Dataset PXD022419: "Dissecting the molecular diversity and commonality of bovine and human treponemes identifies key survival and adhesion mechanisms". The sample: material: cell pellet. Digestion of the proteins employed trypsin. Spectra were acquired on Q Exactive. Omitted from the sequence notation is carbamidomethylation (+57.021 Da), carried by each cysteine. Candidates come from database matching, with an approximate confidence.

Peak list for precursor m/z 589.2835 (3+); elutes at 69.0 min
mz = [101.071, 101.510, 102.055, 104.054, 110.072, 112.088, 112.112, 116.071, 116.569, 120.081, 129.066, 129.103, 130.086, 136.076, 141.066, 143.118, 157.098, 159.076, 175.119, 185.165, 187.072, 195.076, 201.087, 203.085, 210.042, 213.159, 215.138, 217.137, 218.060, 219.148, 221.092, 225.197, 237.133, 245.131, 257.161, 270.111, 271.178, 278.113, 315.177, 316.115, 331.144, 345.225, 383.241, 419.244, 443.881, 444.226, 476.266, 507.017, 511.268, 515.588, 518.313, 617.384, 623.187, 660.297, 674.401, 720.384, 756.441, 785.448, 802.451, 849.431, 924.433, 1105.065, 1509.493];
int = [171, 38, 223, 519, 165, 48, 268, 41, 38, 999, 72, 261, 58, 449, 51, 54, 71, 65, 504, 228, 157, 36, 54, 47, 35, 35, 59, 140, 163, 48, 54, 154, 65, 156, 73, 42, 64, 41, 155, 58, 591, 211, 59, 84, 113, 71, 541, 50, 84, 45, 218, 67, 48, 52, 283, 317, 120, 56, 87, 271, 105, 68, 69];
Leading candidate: CGLITDADAEMLMAVR - 0.99
Modified residues: only the fixed ones; Molecular formula: C72H124N20O25S3; Precursor error: +4.4 ppm; Matched intensity: 38%; Cleavages seen: 9 of 15; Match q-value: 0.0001; Protein: Adenosine deaminase domain-containing protein (HMPREF9195_00683, A0AA87NSR2); Location: 284-299; Neutral mass: 1764.829 Da; Order taken from the database: C1-G2, T5-D6, A7-A9, M11-L12, A14-V15
Annotation: 102.055: imm E, 104.054: imm M, 112.088: imm R-NH3, 175.119: y1, 218.060: b2, 257.161: y2-NH3, 316.115: DAE internal, 331.144: b3, 345.225: y3, 444.226: b4, 476.266: y4, 660.297: b6, 720.384: y6, 849.431: y7
Apparently also in the isolation window: AGEESAAAFMQGVVMIR (3+, m/z 589.63): 129.066: b2, 419.244: y3, 518.313: y4, 617.384: y5, 674.401: y6